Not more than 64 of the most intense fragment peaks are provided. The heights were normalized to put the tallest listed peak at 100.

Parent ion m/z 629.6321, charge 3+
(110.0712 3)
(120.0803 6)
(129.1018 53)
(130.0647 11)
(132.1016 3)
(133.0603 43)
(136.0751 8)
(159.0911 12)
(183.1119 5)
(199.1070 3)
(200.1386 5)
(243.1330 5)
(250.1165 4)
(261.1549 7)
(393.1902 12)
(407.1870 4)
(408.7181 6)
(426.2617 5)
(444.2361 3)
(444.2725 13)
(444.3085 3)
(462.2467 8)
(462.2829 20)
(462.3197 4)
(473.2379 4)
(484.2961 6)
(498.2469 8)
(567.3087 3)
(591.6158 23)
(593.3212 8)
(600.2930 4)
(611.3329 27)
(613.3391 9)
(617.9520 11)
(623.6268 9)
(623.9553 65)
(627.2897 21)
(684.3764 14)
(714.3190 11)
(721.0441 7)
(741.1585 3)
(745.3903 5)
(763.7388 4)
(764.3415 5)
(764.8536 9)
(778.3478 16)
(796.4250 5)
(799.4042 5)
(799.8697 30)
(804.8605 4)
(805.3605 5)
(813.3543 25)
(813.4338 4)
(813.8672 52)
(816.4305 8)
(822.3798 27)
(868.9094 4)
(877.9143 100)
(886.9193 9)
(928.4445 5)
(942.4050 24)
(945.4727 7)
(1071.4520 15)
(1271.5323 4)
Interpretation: [-17.0265]-QVMREWEEAERQAKN
Confidence: secure
Calculated mass: 1885.8741 Da
Mass error: +0.2 ppm
Intensity explained: 55%
Bonds covered: 11 of 14
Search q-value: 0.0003
From protein: Amyloid-beta precursor protein (APP, P05067)
Residues: 408-422
Protein's organism: Homo sapiens
Observed mass: 1885.874 Da
Order not shown by the fragments: Q1-R4
Peak labels:
133.0603	y1
159.0911	imm W
183.1119	a2
200.1386	int. AK
261.1549	y2
407.1870	b6^2
408.7181	y7^2
473.2379	y8^2
484.2961	int. RQAK
498.2469	b4
623.6268	parent-H2O^3
623.9553	parent-NH3^3
627.2897	b5
714.3190	b11^2
745.3903	y6
764.8536	y12-NH3^2
778.3478	b12^2
799.4042	y7-NH3
804.8605	b13-H2O^2
805.3605	b13-NH3^2
813.8672	b13^2
816.4305	y7
868.9094	b14-H2O^2
877.9143	b14^2
928.4445	y8-NH3
942.4050	b7
945.4727	y8
1071.4520	b8
1271.5323	b10

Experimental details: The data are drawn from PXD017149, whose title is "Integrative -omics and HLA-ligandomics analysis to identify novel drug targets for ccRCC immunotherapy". Sample: Homo sapiens. Sample details: material: tumor tissue; clinical group: clear cell renal cell carcinoma; extract: HLA class II peptides (Tü39 and L243 immunoprecipitation). No protease was used to prepare these peptides. The measurements used LTQ Orbitrap as the mass spectrometer and HCD for fragmentation.